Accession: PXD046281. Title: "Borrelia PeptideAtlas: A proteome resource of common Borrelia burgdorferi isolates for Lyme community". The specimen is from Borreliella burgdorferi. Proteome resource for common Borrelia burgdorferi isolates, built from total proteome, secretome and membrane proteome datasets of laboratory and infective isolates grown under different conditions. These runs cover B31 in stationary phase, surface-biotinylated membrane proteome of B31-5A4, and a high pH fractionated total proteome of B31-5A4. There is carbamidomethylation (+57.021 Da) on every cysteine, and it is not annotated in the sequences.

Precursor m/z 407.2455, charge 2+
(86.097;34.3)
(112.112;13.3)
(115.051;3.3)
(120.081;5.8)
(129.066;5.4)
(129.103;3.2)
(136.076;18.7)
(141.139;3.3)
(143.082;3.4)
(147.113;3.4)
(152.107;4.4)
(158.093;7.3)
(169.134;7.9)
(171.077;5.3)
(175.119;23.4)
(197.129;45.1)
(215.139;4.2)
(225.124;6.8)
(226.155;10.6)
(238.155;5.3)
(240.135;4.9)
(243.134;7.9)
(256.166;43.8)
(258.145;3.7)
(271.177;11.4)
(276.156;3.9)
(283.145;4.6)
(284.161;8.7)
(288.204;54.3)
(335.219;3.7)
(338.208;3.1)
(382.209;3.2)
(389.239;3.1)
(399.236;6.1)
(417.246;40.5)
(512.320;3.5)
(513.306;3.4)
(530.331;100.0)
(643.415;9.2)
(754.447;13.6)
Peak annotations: imm. L/I at 86.10 | y1-NH3 at 158.09 | y1 at 175.12 | internal LE-CO at 215.14 | internal LE-H2O at 225.12 | internal LE at 243.13 | a3 at 256.17 | y2-NH3 at 271.18 | b3 at 284.16 | y2 at 288.20 | y3-H2O at 399.24 | y3 at 417.25 | y4-H2O at 512.32 | y4-NH3 at 513.31 | y4 at 530.33
Possible identities:
* (ac)-AIGLELR: more likely than not
* (ac)-AGILELR: less likely
Two adjacent residues could be the other way round.